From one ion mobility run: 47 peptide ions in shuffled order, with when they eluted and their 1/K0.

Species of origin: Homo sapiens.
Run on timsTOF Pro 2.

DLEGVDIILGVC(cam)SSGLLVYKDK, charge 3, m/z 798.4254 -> 1/K0 1.090, RT 100.2 min
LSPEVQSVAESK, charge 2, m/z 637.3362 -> 1/K0 0.961, RT 44.0 min
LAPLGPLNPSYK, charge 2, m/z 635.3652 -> 1/K0 0.988, RT 65.2 min
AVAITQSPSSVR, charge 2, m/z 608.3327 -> 1/K0 0.958, RT 41.2 min
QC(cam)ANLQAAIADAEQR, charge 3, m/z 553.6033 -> 1/K0 0.901, RT 61.3 min
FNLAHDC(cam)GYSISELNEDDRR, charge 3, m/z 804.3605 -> 1/K0 1.070, RT 60.1 min
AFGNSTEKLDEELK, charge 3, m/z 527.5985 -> 1/K0 0.832, RT 51.8 min
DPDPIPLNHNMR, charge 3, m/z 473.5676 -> 1/K0 0.776, RT 51.8 min
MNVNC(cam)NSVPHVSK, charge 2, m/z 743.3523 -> 1/K0 1.028, RT 39.2 min
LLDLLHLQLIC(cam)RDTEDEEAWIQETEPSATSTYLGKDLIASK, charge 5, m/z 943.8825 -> 1/K0 1.160, RT 100.4 min
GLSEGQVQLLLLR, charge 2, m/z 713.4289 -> 1/K0 1.029, RT 83.1 min
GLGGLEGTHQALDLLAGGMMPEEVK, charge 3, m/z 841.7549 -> 1/K0 0.985, RT 90.6 min
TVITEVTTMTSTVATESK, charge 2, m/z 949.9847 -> 1/K0 1.168, RT 69.9 min
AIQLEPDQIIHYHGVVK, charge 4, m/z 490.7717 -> 1/K0 0.819, RT 68.1 min
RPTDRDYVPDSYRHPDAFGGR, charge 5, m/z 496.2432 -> 1/K0 0.885, RT 43.3 min
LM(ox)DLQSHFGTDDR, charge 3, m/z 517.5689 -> 1/K0 0.825, RT 46.2 min
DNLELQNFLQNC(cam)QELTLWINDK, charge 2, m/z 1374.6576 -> 1/K0 1.386, RT 103.5 min
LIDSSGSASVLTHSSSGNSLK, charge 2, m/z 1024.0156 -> 1/K0 1.332, RT 52.4 min
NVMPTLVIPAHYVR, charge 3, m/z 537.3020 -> 1/K0 0.889, RT 72.1 min
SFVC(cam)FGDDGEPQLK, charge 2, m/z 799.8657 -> 1/K0 1.065, RT 70.1 min
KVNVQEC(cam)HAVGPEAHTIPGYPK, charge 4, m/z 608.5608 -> 1/K0 0.959, RT 44.5 min
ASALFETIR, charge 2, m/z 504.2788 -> 1/K0 0.859, RT 60.1 min
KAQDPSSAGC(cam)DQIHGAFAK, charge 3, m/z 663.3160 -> 1/K0 0.951, RT 37.5 min
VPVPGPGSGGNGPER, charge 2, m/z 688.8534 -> 1/K0 0.970, RT 39.1 min
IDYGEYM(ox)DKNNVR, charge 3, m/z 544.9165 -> 1/K0 0.840, RT 38.9 min
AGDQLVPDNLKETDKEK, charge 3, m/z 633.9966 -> 1/K0 0.920, RT 42.5 min
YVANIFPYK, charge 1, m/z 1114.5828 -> 1/K0 1.421, RT 66.9 min
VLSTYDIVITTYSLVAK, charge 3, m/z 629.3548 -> 1/K0 0.949, RT 101.7 min
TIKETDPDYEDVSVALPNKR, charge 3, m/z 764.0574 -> 1/K0 1.073, RT 56.7 min
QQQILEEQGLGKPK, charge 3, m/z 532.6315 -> 1/K0 0.887, RT 43.0 min
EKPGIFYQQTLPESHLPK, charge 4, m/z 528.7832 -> 1/K0 0.860, RT 60.1 min
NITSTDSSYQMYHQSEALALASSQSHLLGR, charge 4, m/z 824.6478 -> 1/K0 1.071, RT 74.9 min
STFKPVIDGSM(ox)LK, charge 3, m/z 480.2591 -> 1/K0 0.851, RT 54.5 min
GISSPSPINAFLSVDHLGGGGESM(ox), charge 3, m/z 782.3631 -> 1/K0 0.943, RT 93.1 min
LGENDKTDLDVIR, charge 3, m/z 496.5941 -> 1/K0 0.829, RT 53.3 min
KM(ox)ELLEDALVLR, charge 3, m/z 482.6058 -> 1/K0 0.824, RT 70.4 min
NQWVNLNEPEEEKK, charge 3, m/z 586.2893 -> 1/K0 0.886, RT 50.2 min
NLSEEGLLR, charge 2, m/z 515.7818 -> 1/K0 0.865, RT 54.9 min
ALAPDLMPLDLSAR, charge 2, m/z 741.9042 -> 1/K0 1.027, RT 86.2 min
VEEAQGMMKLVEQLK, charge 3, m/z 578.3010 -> 1/K0 0.918, RT 68.1 min
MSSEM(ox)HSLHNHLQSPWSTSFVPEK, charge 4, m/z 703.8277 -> 1/K0 0.940, RT 57.6 min
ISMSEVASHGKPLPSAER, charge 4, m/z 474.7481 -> 1/K0 0.851, RT 47.0 min
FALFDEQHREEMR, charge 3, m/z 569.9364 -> 1/K0 0.861, RT 54.1 min
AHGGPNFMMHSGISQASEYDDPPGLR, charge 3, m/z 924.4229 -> 1/K0 1.043, RT 62.5 min
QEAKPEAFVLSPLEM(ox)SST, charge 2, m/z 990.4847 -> 1/K0 1.171, RT 77.5 min
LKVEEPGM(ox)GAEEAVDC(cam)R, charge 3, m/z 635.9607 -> 1/K0 0.875, RT 47.5 min
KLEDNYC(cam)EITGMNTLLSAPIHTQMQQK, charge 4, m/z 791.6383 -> 1/K0 1.028, RT 78.4 min